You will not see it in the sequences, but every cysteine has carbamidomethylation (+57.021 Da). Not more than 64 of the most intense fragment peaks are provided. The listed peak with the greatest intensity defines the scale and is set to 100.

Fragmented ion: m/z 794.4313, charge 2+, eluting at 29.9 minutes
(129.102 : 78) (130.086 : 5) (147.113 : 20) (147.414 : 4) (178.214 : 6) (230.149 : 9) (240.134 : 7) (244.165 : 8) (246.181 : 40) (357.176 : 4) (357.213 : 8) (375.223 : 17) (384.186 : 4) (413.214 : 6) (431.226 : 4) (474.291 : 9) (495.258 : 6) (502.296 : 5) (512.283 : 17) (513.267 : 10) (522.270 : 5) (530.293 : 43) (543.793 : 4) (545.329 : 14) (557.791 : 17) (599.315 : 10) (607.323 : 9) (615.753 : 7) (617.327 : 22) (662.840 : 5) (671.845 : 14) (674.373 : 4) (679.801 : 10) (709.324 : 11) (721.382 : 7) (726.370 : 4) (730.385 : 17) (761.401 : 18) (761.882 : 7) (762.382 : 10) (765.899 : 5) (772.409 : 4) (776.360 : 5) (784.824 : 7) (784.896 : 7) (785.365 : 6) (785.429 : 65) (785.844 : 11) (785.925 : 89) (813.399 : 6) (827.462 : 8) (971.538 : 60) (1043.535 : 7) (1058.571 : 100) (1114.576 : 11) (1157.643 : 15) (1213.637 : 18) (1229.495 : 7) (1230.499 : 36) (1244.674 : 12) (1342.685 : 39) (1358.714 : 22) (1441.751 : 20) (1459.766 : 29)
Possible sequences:
  KTNSVSPISEAVEVK, near certain, 99%
Modified residues: none; Chemical formula: C68H118N18O25; Error: -2.2 ppm; Cleavages seen: 13 of 14; Order taken from the database: P7-I8
Peak annotations:
(129.102 : 78) [y(1)-H2O] (130.086 : 5) [y(1)-NH3] (147.113 : 20) [y(1)] (147.414 : 4) [?] (178.214 : 6) [?] (230.149 : 9) [b(2)] (240.134 : 7) [?] (244.165 : 8) [?] (246.181 : 40) [y(2)] (357.176 : 4) [?] (357.213 : 8) [y(3)-H2O] (375.223 : 17) [y(3)] (384.186 : 4) [?] (413.214 : 6) [b(4)-H2O] (431.226 : 4) [b(4)] (474.291 : 9) [y(4)] (495.258 : 6) [?] (502.296 : 5) [a(5)] (512.283 : 17) [b(5)-H2O] (513.267 : 10) [b(5)-NH3] (522.270 : 5) [b(10)^2] (530.293 : 43) [b(5)] (543.793 : 4) [?] (545.329 : 14) [y(5)] (557.791 : 17) [b(11)^2] (599.315 : 10) [b(6)-H2O] (607.323 : 9) [b(12)^2] (615.753 : 7) [?] (617.327 : 22) [b(6)] (662.840 : 5) [b(13)-H2O^2] (671.845 : 14) [b(13)^2] (674.373 : 4) [y(6)] (679.801 : 10) [?] (709.324 : 11) [?] (721.382 : 7) [b(14)^2] (726.370 : 4) [?] (730.385 : 17) [y(14)^2] (761.401 : 18) [y(7)] (761.882 : 7) [?] (762.382 : 10) [?] (765.899 : 5) [?] (772.409 : 4) [?] (776.360 : 5) [?] (784.824 : 7) [?] (784.896 : 7) [?] (785.365 : 6) [?] (785.429 : 65) [p-H2O^2] (785.844 : 11) [?] (785.925 : 89) [p-NH3^2] (813.399 : 6) [?] (827.462 : 8) [b(8)] (971.538 : 60) [y(9)] (1043.535 : 7) [b(10)] (1058.571 : 100) [y(10)] (1114.576 : 11) [b(11)] (1157.643 : 15) [y(11)] (1213.637 : 18) [b(12)] (1229.495 : 7) [?] (1230.499 : 36) [?] (1244.674 : 12) [y(12)] (1342.685 : 39) [b(13)] (1358.714 : 22) [y(13)] (1441.751 : 20) [b(14)] (1459.766 : 29) [y(14)]

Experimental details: Sample conditions: run type: standard. The fragments were produced by HCD. Material: synthetic peptides.